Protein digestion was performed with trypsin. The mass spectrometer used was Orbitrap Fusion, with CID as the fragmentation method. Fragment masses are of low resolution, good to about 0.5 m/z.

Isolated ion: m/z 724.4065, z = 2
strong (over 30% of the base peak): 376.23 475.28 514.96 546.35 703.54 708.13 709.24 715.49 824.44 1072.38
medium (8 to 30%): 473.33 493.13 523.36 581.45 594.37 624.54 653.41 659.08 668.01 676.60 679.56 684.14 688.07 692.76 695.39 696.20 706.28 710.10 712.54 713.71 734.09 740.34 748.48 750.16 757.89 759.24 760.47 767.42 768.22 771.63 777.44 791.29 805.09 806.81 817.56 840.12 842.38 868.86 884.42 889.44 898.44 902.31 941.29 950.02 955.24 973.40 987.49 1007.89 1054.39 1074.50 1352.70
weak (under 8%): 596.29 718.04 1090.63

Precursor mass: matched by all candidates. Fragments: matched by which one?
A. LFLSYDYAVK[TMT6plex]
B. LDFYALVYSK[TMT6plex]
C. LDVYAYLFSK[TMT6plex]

(A)
Tally of matched b and y ions: 13 for A, 3 for B and 3 for C.

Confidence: near certain
Assigned peaks:
376.23	y1
475.28	y2
715.49	precursor-H2O++
1072.38	b9
546.35	y3
824.44	y5
1054.39	b9-H2O
1074.50	y7
987.49	y6
973.40	b8
594.37	y8++
902.31	b7
884.42	b7-H2O
668.01	y9++
596.29	a5